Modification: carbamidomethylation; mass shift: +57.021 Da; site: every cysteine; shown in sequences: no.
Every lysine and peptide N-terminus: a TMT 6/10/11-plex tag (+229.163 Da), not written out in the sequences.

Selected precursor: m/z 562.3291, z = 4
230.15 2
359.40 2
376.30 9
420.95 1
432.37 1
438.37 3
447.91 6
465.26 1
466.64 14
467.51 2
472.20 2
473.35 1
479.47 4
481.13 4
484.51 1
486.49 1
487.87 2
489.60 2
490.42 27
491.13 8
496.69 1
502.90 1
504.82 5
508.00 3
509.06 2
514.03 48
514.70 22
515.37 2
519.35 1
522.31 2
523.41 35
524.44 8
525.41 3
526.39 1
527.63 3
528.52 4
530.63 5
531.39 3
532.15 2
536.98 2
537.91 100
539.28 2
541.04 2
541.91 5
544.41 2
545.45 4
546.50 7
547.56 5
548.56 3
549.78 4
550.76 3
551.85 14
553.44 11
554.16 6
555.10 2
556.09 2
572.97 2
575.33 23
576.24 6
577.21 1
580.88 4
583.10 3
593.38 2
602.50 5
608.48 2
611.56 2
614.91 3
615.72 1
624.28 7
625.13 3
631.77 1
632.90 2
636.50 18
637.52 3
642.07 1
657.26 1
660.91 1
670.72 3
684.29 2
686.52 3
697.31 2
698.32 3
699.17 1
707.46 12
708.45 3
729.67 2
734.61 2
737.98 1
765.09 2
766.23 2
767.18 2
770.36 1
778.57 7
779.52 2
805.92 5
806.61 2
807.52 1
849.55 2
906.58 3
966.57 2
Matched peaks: y1 +K = 376.30, y2 +F = 523.41, y3 +I = 636.50, y4 +A = 707.46, y5 +A = 778.57, y7 +GA = 906.58, y9++ +TH = 572.97, b6++ = 551.85, b9+++ +THG = 466.64, b10+++ +A = 490.42, b11+++ +A = 514.03, b12+++ +A = 537.91, b13+++ +I = 575.33, y2 isotope = 524.44, y4 isotope = 708.45, y5 isotope = 779.52
Best candidate: KMAPSETHGAAAIFK, 0.99
PTMs: only the fixed ones
Chemical formula: C93[13C]12H171N22[15N]3O26S
Theoretical neutral mass: 2245.2861 Da
Mass error: +0.5 ppm
Bond coverage: 8 of 14
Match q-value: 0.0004
Taxon: Homo sapiens

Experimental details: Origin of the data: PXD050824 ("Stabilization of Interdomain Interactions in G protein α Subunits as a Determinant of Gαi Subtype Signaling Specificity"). This sample is of Homo sapiens origin. Enzyme: trypsin. Spectra were recorded on Orbitrap Fusion using CID fragmentation. Fragment tolerance: 0.5 m/z.